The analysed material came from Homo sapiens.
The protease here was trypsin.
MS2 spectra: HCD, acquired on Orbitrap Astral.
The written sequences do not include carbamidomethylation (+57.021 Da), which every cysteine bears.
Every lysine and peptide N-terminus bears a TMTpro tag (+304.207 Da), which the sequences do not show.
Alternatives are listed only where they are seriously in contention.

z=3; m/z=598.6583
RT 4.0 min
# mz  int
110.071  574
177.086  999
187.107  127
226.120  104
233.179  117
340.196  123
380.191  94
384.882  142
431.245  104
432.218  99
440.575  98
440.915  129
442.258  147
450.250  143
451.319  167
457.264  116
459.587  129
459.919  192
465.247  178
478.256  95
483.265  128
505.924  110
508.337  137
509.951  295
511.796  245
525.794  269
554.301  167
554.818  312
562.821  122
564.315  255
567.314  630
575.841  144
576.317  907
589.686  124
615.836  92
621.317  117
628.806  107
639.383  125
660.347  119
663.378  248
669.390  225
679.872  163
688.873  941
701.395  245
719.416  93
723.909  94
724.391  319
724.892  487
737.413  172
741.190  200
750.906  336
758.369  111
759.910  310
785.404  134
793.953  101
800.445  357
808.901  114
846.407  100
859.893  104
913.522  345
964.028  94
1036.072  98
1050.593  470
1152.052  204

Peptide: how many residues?
Residues: 15.

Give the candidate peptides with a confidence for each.
CVVHIHTPAGAAVSA
Match confidence: near certain
Runners-up: nothing close

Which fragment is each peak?
110.071: immonium H
177.086: y2
187.107: internal VS
226.120: internal PAG
432.218: y10-H2O++
457.264: b5++
465.247: b1
525.794: b6++
564.315: b2
567.314: b7-H2O++
576.317: b7++
615.836: y13++
663.378: b3
679.872: b10-H2O++
688.873: b10++
724.391: b11++
724.892: b11++ M+1
750.906: b12-H2O++
759.910: b12++
800.445: b4
913.522: b5

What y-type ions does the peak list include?
y2 and y13.

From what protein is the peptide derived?
Alpha-adducin (ADD1, P35611), residues 236 to 250.

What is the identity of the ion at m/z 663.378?
Ion: b3. m/z: 663.378. Corresponds to the first 3 residues (CVV), charge 1+.

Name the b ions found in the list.
b1, b2, b3, b4, b5, b6, b7, b10, b11 and b12.